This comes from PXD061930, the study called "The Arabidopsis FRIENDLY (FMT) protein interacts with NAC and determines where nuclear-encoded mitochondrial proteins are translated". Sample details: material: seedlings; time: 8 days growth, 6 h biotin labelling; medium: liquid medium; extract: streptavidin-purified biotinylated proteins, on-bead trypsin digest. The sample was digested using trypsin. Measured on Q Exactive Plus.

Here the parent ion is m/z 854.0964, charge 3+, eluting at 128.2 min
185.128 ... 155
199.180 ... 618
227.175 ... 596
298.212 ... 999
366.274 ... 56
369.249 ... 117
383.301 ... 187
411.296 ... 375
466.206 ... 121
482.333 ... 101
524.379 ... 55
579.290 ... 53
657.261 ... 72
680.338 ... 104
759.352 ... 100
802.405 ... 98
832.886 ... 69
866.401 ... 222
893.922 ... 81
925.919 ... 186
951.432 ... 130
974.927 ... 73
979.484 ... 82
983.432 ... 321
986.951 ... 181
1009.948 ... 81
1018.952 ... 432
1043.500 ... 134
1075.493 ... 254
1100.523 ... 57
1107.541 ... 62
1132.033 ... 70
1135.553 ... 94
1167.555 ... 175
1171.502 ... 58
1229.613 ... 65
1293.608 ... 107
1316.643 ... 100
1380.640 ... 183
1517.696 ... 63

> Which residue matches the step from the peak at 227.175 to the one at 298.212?
Gap of 71.037 observed, consistent with residue mass 71.037 for alanine (A).

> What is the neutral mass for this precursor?
Multiplying (m/z − 1.00728) by 3 gives a neutral mass of 2559.267 Da.

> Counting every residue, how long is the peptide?
24 residues in total.

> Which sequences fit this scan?
LIALLAN(deam)GEFHSGEQLGETLGM(ox)SR
ID confidence: 99%

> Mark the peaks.
185.128 -> int(IA), 199.180 -> a2, 227.175 -> b2, 298.212 -> b3, 369.249 -> int(ALLA), 383.301 -> a4, 411.296 -> b4, 466.206 -> y4, 524.379 -> b5, 579.290 -> y5, 680.338 -> y6, 759.352 -> y14++, 802.405 -> y8-CH4SO, 832.886 -> y15++, 866.401 -> y8, 893.922 -> y17-CH4SO++, 925.919 -> y17++, 951.432 -> y18-CH4SO++, 974.927 -> y18-NH3++, 979.484 -> y9, 983.432 -> y18++, 986.951 -> y19-CH4SO++, 1009.948 -> y19-H2O++, 1018.952 -> y19++, 1075.493 -> y20++, 1107.541 -> y10, 1132.033 -> y21++, 1135.553 -> y22-CH4SO++, 1167.555 -> y22++, 1229.613 -> y12-CH4SO, 1293.608 -> y12, 1316.643 -> y13-CH4SO, 1380.640 -> y13, 1517.696 -> y14